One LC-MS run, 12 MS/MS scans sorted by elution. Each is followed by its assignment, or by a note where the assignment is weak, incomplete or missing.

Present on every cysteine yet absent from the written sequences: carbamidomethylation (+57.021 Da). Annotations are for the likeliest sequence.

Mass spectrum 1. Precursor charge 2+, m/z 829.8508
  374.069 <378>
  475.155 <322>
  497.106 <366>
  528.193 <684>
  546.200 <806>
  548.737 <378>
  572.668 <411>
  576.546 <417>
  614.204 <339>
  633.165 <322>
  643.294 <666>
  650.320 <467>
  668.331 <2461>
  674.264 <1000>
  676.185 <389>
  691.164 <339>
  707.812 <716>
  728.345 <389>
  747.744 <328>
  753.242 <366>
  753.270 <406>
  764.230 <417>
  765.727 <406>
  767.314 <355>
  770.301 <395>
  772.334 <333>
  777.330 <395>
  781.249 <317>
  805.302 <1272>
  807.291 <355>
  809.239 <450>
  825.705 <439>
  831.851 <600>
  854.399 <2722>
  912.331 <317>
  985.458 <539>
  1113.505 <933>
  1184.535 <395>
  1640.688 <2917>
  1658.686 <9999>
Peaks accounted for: y6 = 668.33 | y8 = 854.40 | y9 = 985.46 | y10 = 1113.51 | y11 = 1184.54 | y12++ = 643.29 | y13++ = 707.81 | y14++ = 772.33 | b5 = 546.20 | b6 = 674.26 | b7 = 805.30 | y6-H2O = 650.32 | y10-NH3++ = 548.74 | b5-H2O = 528.19 | precursor = 1658.69
Best hit: DEETAQMGEPAEHSK
Certainty: 99%
Modified residues: none | Theoretical neutral mass: 1657.6890 Da | Intensity explained: 66% | Source protein: Angiopoietin-related protein 4-like (LOC116053070, A0A8C9YXX1) | Residues whose order the peaks leave open: G8-E9, P10-K15

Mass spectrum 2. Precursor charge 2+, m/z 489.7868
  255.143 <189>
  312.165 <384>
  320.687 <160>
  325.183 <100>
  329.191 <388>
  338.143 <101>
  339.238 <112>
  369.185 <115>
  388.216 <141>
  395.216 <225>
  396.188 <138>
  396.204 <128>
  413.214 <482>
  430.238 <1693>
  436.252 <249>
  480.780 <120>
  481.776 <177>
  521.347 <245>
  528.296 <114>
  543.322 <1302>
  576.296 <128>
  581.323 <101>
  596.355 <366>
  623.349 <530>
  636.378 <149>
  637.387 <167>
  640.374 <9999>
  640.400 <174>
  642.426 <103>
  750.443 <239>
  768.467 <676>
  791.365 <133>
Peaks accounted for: y3 = 329.19 | y4 = 430.24 | y5 = 543.32 | y6 = 640.37 | y6++ = 320.69 | y7 = 768.47 | b4 = 436.25 | y2-NH3 = 255.14 | y3-NH3 = 312.17 | y4-NH3 = 413.21 | y6-NH3 = 623.35 | precursor-H2O++ = 480.78 | internal-KPI = 339.24
Best hit: [Gln->pyro-Glu]-QVKPITGPR
Certainty: 99%
Modified residues: cyclisation to pyroglutamate on the N-terminus | Theoretical neutral mass: 977.5658 Da | Intensity explained: 84% | Source protein: Fibulin-1 (LOC116039765, A0A8D0AT71) | Residues whose order the peaks leave open: Q1-V2, G7-R9

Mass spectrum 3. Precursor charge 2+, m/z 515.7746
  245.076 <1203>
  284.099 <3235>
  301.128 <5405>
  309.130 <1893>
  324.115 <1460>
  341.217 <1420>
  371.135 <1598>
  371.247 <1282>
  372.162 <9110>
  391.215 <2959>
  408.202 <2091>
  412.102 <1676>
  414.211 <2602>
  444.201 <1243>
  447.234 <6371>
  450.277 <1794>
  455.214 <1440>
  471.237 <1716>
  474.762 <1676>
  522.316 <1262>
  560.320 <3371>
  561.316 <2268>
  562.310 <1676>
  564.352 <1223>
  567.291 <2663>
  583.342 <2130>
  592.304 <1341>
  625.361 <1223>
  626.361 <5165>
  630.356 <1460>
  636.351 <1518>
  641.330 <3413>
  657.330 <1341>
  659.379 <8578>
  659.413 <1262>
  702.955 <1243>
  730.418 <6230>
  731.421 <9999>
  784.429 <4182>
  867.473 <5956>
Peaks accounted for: y4 = 447.23 | y5 = 560.32 | y6 = 659.38 | y7 = 730.42 | y8 = 867.47 | b2 = 301.13 | b3 = 372.16 | b4 = 471.24 | b6 = 641.33 | b7++ = 414.21 | internal-AVLG = 341.22
Best hit: YHAVLGWGK
Certainty: 99%
Modified residues: none | Theoretical neutral mass: 1029.5396 Da | Intensity explained: 46% | Source protein: Coagulation factor VIIi (f7i, A0A8D0AW39) | Residues whose order the peaks leave open: G8-K9

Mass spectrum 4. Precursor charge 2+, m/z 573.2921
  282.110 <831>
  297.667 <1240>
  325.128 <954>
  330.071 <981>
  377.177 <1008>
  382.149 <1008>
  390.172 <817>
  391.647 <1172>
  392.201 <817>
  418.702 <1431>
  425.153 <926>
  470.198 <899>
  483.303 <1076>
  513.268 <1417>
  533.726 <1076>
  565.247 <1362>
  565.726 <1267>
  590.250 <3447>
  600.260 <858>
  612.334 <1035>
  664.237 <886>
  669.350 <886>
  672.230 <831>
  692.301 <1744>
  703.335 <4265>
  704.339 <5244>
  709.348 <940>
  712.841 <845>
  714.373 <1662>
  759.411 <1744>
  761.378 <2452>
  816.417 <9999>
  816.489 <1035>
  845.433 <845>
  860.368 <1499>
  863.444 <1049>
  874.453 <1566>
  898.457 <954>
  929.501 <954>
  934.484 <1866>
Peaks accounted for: y5 = 590.25 | y6 = 703.34 | y7 = 816.42 | y8 = 929.50
Best hit: TDIILDENGR
Certainty: 90%
Modified residues: none | Theoretical neutral mass: 1144.5724 Da | Intensity explained: 29% | Residues whose order the peaks leave open: T1-D2, D6-R10

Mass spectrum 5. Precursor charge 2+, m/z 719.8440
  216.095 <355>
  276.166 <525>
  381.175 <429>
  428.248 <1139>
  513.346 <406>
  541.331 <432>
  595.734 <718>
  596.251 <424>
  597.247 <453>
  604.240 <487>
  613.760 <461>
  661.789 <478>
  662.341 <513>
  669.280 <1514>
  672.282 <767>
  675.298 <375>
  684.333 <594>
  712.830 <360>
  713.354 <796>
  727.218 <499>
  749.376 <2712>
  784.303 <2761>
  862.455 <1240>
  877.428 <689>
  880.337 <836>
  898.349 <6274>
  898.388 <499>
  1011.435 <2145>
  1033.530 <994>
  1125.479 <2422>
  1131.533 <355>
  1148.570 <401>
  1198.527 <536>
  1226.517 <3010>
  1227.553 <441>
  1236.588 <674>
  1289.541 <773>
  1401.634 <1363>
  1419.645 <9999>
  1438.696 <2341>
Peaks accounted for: y2 = 276.17 | y5 = 669.28 | y6 = 784.30 | y7 = 898.35 | y8 = 1011.44 | y9 = 1125.48 | y10 = 1226.52 | y10++ = 613.76 | b4 = 428.25 | b5 = 541.33 | y7-H2O = 880.34 | y11-NH3++ = 661.79 | internal-TN = 216.10
Best hit: VITNINDDYDTR
Certainty: 99%
Modified residues: none | Theoretical neutral mass: 1437.6736 Da | Intensity explained: 43% | Source protein: Complement C1q subcomponent subunit C-like (c1qc, A0A8D0ALB3) | Residues whose order the peaks leave open: V1-I2, D8-D10, T11-R12

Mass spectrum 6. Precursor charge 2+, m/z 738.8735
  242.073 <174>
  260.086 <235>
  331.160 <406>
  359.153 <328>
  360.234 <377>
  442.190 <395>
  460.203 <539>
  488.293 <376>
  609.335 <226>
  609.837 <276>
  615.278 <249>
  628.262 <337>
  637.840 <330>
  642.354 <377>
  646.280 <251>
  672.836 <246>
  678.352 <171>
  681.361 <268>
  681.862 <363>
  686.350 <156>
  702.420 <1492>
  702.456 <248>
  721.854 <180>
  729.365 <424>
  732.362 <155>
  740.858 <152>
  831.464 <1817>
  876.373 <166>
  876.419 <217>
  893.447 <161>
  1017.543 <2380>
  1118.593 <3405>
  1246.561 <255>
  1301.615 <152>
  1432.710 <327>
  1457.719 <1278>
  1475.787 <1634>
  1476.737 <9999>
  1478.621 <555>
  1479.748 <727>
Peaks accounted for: y3 = 360.23 | y4 = 488.29 | y6 = 702.42 | y7 = 831.46 | y8 = 1017.54 | y9 = 1118.59 | y10++ = 609.34 | y11++ = 637.84 | y12++ = 681.36 | b3 = 260.09 | b4 = 359.15 | b5 = 460.20 | b6 = 646.28 | b8 = 876.37 | b5-H2O = 442.19 | a4 = 331.16 | precursor = 1476.74 | y10++ isotope = 609.84 | y12++ isotope = 681.86
Best hit: DSGVTWETLQGKR
Certainty: 99%
Modified residues: none | Theoretical neutral mass: 1475.7369 Da | Intensity explained: 74% | Source protein: Serotransferrin (tfa, A0A8D0AFZ3) | Residues whose order the peaks leave open: G11-R13

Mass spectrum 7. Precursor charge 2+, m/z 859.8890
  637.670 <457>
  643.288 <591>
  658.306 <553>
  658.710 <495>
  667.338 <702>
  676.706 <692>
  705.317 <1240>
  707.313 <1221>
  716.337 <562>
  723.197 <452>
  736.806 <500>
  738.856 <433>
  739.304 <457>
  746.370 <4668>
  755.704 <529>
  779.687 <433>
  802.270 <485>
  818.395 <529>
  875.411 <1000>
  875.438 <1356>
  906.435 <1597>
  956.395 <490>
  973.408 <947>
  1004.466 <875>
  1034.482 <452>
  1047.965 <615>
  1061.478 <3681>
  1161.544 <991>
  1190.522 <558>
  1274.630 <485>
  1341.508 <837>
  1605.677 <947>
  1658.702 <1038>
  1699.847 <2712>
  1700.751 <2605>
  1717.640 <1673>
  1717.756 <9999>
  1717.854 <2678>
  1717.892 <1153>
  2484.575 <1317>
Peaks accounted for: y6 = 746.37 | y7 = 875.41 | y8 = 1004.47 | y9 = 1061.48 | y10 = 1190.52 | y14 = 1605.68 | b6 = 658.31 | b9 = 973.41 | b9-NH3 = 956.40
Best hit: IVDSNEGEEPEEMLK
Certainty: 90%
Modified residues: none | Theoretical neutral mass: 1717.7716 Da | Intensity explained: 26% | Source protein: Macrophage-capping protein (capgb, A0A8D0D777) | Residues whose order the peaks leave open: V2-N5, P10-K15
Apparently also in the isolation window: QISNLQQSISDAEQR, charge 2, m/z 858.92; its peaks: y6 = 705.32 | y7 = 818.40 | y10 = 1161.54 | y11 = 1274.63

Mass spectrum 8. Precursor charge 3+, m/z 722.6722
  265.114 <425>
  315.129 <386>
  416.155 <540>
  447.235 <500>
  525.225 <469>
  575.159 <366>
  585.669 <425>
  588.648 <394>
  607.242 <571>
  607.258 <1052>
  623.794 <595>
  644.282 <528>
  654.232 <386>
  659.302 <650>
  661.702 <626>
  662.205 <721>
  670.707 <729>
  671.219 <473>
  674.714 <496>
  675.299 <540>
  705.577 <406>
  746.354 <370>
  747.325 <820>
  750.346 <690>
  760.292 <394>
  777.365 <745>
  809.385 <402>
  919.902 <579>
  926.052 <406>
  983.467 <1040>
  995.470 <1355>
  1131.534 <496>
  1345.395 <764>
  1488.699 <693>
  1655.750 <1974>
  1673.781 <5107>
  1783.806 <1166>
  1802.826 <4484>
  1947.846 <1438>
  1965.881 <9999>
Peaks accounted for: y3 = 447.24 | y4 = 607.26 | y6 = 777.37 | y8 = 995.47 | y10++ = 623.79 | y12 = 1488.70 | y14 = 1673.78 | y15 = 1802.83 | y16 = 1965.88 | y16++ = 983.47 | y14-H2O = 1655.75 | y16-H2O = 1947.85 | b16-H2O++ = 919.90 | internal-EGQ = 315.13
Best hit: TVYEGQELNHAFGLCHYK
Certainty: 99%
Modified residues: only the fixed ones | Theoretical neutral mass: 2165.0000 Da | Intensity explained: 68% | Residues whose order the peaks leave open: T1-V2, G5-Q6, E7-L8, N9-H10, A11-F12, G13-L14, H16-K18

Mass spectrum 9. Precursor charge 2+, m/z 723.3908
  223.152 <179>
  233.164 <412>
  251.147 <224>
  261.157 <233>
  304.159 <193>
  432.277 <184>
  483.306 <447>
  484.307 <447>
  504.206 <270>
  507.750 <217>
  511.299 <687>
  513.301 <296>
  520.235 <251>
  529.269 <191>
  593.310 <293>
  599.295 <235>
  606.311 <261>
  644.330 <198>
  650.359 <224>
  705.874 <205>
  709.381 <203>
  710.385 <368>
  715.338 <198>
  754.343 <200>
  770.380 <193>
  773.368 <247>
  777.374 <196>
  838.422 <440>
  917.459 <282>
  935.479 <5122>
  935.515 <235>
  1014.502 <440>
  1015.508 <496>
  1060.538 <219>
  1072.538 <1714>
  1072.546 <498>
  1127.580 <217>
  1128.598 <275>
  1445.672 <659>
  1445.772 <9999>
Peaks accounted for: y4 = 432.28 | y6 = 709.38 | y7 = 838.42 | y8 = 935.48 | y9 = 1072.54 | y10++ = 593.31 | b2 = 261.16 | b4 = 511.30 | b8 = 1014.50 | b8++ = 507.75 | b9 = 1127.58 | y8-H2O = 917.46 | a2 = 233.16 | a4 = 483.31 | precursor = 1445.77 | internal-PEYN = 504.21 | internal-EYNI = 520.24 | b8 isotope = 1015.51
Best hit: FILHPEYNITAK
Certainty: 99%
Modified residues: none | Theoretical neutral mass: 1444.7715 Da | Intensity explained: 79% | Source protein: C3/C5 convertase (LOC116064868, A0A8C9YEC5) | Residues whose order the peaks leave open: F1-I2, Y7-N8, T10-K12

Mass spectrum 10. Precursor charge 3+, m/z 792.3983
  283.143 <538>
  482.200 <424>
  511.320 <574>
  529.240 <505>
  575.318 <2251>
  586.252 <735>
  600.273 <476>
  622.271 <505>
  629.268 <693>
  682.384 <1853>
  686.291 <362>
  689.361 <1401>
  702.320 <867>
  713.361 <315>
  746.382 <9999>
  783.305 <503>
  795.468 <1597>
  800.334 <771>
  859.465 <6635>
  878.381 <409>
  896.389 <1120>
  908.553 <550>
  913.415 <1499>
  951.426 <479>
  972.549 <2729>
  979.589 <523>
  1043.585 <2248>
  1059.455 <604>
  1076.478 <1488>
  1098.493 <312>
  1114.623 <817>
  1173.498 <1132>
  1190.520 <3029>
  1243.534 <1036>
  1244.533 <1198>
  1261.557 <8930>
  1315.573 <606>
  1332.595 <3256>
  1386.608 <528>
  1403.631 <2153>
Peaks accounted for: y5 = 575.32 | y6 = 689.36 | y7 = 746.38 | y8 = 859.47 | y9 = 972.55 | y10 = 1043.59 | y11 = 1114.62 | b4 = 482.20 | b5 = 629.27 | b6 = 686.29 | b7 = 800.33 | b8 = 913.42 | b9 = 1076.48 | b10 = 1190.52 | b11 = 1261.56 | b12 = 1332.60 | b13 = 1403.63 | y5-CH4SO = 511.32 | y7-CH4SO = 682.38 | y8-CH4SO = 795.47 | y9-CH4SO = 908.55 | y10-CH4SO = 979.59 | b7-NH3 = 783.31 | b8-NH3 = 896.39 | b9-NH3 = 1059.46 | b10-NH3 = 1173.50 | b11-NH3 = 1244.53 | b12-NH3 = 1315.57 | b13-NH3 = 1386.61 | a2 = 283.14
Best hit: YFGNFGNLYNAAAILGNPM[Oxidation]IAK
Certainty: 99%
Modified residues: oxidation on M19 | Theoretical neutral mass: 2374.1780 Da | Intensity explained: 91% | Source protein: Hemoglobin beta embryonic-1.1 (LOC116059737, A0A8C9WZA4) | Residues whose order the peaks leave open: Y1-N4, P18-K22

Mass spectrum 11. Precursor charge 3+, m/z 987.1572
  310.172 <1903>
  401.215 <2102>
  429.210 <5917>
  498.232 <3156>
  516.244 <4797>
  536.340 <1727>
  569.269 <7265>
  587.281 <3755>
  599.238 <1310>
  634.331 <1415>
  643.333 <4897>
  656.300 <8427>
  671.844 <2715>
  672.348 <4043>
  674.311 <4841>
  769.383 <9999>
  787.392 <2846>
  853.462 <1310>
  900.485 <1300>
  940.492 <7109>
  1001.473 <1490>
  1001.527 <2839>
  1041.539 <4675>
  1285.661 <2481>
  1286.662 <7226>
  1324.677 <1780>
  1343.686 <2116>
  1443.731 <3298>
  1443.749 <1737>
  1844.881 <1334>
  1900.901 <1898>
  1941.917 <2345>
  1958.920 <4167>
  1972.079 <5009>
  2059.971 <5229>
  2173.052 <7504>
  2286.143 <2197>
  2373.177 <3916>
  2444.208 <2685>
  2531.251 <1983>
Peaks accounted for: y2 = 310.17 | y4 = 536.34 | y7 = 853.46 | y8 = 940.49 | y9 = 1041.54 | y11 = 1285.66 | y11++ = 643.33 | y12++ = 671.84 | y13 = 1443.73 | y17 = 1844.88 | y19 = 1958.92 | y20 = 2059.97 | y21 = 2173.05 | y22 = 2286.14 | y23 = 2373.18 | y24 = 2444.21 | y25 = 2531.25 | b4 = 429.21 | b5 = 516.24 | b6 = 587.28 | b7 = 674.31 | b8 = 787.39 | b9 = 900.49 | b10 = 1001.53 | y11-H2O++ = 634.33 | y12-H2O = 1324.68 | y19-NH3 = 1941.92 | b5-H2O = 498.23 | b6-H2O = 569.27 | b7-H2O = 656.30 | b8-H2O = 769.38 | b20-H2O = 1900.90 | a4 = 401.22 | y12++ isotope = 672.35
Best hit: [Gln->pyro-Glu]-QVAFSASLLTGGQEGSTGPFTSDTTLIYK
Certainty: 99%
Modified residues: cyclisation to pyroglutamate on the N-terminus | Theoretical neutral mass: 2958.4498 Da | Intensity explained: 87% | Source protein: Complement C1q tumor necrosis factor-related protein 3-like (LOC116036426, A0A8C9XI89) | Residues whose order the peaks leave open: Q1-F4, Q13-S16, P19-F20, D23-T25, Y28-K29

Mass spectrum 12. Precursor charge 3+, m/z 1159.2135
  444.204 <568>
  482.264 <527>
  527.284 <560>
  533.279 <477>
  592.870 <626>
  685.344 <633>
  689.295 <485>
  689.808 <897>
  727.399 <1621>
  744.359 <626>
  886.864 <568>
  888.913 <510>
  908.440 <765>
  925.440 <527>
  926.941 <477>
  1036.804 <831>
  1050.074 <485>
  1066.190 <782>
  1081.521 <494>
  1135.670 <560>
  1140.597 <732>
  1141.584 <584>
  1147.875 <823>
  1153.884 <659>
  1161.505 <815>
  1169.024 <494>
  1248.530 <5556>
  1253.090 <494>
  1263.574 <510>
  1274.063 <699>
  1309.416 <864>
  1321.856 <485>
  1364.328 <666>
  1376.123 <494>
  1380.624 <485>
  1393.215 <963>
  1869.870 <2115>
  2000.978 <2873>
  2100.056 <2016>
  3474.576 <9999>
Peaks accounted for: y4 = 533.28 | y11 = 1248.53 | b4 = 444.20 | b7 = 727.40 | b11 = 1140.60 | b20 = 2000.98 | b21 = 2100.06 | b19-H2O = 1869.87
Best hit: EQVSALVENAVSGNSMGTLIVQPSGCGEQNMIR
Certainty: 60%

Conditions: Digestion of the proteins employed trypsin. Data acquired on timsTOF Pro.